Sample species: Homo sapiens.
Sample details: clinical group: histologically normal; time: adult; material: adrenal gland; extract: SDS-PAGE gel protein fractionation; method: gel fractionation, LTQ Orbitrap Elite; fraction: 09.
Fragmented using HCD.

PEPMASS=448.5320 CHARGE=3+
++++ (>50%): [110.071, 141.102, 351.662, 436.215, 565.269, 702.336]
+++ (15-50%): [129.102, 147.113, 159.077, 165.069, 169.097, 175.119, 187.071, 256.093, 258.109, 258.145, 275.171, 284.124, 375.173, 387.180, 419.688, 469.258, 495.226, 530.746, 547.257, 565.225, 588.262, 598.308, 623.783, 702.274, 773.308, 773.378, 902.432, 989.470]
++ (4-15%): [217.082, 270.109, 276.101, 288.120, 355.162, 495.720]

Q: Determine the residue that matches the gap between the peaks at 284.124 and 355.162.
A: A residue mass of 71.037, that of alanine (A), matches the observed gap of 71.038.

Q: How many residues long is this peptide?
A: It contains 13 residues.

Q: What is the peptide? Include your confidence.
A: PADASEAHESSSR (confidence 0.99)

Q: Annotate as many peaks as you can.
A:
175.12: y1
436.22: y4
351.66: y6²⁺
387.18: y7²⁺
169.10: b2
284.12: b3
355.16: b4
141.10: a2
159.08: int(AS)
187.07: int(AD)
217.08: int(SE)
258.11: int(ADA)
270.11: int(ASE-H2O)
288.12: int(ASE)
110.07: immonium H

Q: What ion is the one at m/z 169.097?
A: At m/z 169.097: b2, corresponding to the first 2 residues (PA), charge 1+.

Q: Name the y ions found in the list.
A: y1, y4, y6 and y7.

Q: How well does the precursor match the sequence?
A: theoretical_mz=448.5323; error=-0.6 ppm.

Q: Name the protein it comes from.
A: Secretogranin-1 (CHGB, P05060), residues 89 to 101.